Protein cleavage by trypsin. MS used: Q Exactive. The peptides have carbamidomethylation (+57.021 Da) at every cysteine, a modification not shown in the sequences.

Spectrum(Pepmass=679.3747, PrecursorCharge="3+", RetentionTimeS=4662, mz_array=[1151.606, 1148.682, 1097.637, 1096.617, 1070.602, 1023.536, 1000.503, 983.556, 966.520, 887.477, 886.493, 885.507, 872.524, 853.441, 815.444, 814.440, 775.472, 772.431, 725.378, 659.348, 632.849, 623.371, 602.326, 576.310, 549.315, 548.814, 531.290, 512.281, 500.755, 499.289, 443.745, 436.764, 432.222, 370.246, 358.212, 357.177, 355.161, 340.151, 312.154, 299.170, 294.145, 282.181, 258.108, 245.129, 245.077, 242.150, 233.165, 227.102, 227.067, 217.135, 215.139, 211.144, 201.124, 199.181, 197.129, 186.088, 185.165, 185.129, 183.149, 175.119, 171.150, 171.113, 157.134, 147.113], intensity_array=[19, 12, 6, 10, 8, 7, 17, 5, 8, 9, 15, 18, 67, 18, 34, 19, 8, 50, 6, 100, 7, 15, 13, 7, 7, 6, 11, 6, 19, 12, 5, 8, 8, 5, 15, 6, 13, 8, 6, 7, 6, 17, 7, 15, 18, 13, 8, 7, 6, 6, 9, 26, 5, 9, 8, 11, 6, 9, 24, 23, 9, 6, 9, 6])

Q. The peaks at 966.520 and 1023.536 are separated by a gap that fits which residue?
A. The spacing of 57.016 matches glycine (G), whose residue mass is 57.021.

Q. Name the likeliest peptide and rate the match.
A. KLQEPEQLGQLLGAVQER
How sure: confident

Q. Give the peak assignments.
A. 175.119 y1; 242.150 internal LGA; 299.170 internal QLG; 355.161 internal QEP; 357.177 internal VQE; 370.246 b3; 432.222 y3; 499.289 b4; 512.281 b9++; 531.290 y4; 576.310 b10++; 602.326 y5; 632.849 b11++; 659.348 y6; 725.378 b6; 772.431 y7; 853.441 b7; 885.507 y8; 966.520 b8; 1023.536 b9; 1070.602 y10; 1151.606 b10

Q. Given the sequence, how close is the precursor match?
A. Calculated m/z 679.3760 implies an error of -1.9 ppm.